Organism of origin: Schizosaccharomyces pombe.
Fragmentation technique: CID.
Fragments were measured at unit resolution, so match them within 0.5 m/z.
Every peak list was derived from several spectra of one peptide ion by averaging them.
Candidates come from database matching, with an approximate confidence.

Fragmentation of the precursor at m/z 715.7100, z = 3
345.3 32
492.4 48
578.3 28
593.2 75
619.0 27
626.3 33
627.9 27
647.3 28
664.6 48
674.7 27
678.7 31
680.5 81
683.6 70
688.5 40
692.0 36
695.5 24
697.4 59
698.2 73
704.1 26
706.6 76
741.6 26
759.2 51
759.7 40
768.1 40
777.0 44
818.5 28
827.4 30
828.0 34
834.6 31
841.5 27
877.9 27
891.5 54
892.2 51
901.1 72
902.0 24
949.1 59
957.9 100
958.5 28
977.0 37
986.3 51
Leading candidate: HVASTLM(+15.99)TGQIVGAVATM(+15.99)IGR
Estimated confidence: firm, 99%
Modified residues: oxidation on M7 and oxidation on M18 | Molecular formula: C90H157N27O29S2 | Protein match: Cell wall alpha-1,3-glucan synthase ags1 (ags1, Q9USK8) | Protein positions: 2331-2351 | Residues whose order the peaks leave open: H1-M7, T8-I11
Assigned peaks:
mz,ion
957.9,b19^2
593.2,y5
901.1,b18^2
891.5,y9
986.3,b20^2
664.6,y6
492.4,y4
777.0,b16^2
692.0,b14^2
345.3,y3
834.6,y8
827.4,b17^2
578.3,b11^2
818.5,b17-H2O^2
647.3,y6-NH3 or b13-H2O^2
619.0,b12-H2O^2
627.9,b12^2
741.6,b15^2
695.5,y14^2